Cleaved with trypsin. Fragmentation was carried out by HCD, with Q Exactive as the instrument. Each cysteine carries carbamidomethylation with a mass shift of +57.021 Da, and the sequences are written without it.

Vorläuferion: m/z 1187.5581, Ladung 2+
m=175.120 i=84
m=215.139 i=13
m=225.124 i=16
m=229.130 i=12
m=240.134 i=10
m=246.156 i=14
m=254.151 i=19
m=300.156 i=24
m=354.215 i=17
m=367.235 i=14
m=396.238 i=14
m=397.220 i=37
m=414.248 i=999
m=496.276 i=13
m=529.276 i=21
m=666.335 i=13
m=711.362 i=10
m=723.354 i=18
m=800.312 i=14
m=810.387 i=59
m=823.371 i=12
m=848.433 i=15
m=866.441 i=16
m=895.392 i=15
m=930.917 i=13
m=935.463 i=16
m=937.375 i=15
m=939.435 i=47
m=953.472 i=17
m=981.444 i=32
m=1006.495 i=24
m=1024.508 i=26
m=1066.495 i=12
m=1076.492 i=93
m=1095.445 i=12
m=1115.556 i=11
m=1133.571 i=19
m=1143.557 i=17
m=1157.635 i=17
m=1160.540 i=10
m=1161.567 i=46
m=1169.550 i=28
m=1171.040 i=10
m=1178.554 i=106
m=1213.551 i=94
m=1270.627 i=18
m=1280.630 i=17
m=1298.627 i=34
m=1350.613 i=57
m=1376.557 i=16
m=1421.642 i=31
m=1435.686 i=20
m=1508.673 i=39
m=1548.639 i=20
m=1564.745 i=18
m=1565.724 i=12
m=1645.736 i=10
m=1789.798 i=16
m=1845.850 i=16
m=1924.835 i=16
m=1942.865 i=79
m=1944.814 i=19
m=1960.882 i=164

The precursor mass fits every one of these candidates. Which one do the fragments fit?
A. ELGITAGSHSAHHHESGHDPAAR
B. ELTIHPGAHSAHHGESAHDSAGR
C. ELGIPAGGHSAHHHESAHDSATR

A, namely ELGITAGSHSAHHHESGHDPAAR. Counting the matched b and y ions gives 30 for A, 3 for B and 4 for C.

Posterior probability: 99%
Peak assignments: {"175.120": "y1", "246.156": "y2", "414.248": "y4", "529.276": "y5", "666.335": "y6", "723.354": "y7", "810.387": "y8", "939.435": "y9", "1076.492": "y10", "1213.551": "y11", "1350.613": "y12", "1421.642": "y13", "1508.673": "y14", "1645.736": "y15", "823.371": "y15++", "1789.798": "y17", "895.392": "y17++", "930.917": "y18++", "981.444": "y19++", "1066.495": "y21++", "300.156": "b3", "866.441": "b9", "953.472": "b10", "1024.508": "b11", "1161.567": "b12", "1298.627": "b13", "1435.686": "b14", "1564.745": "b15", "1845.850": "b18", "1960.882": "b19", "229.130": "y2-NH3", "396.238": "y4-H2O", "397.220": "y4-NH3", "225.124": "b2-H2O", "496.276": "b5-H2O", "711.362": "b8-H2O", "848.433": "b9-H2O", "935.463": "b10-H2O", "1006.495": "b11-H2O", "1143.557": "b12-H2O", "1280.630": "b13-H2O", "1942.865": "b19-H2O", "215.139": "a2", "1133.571": "a12", "1270.627": "a13", "1178.554": "prec-H2O++", "240.134": "int(PAA)"}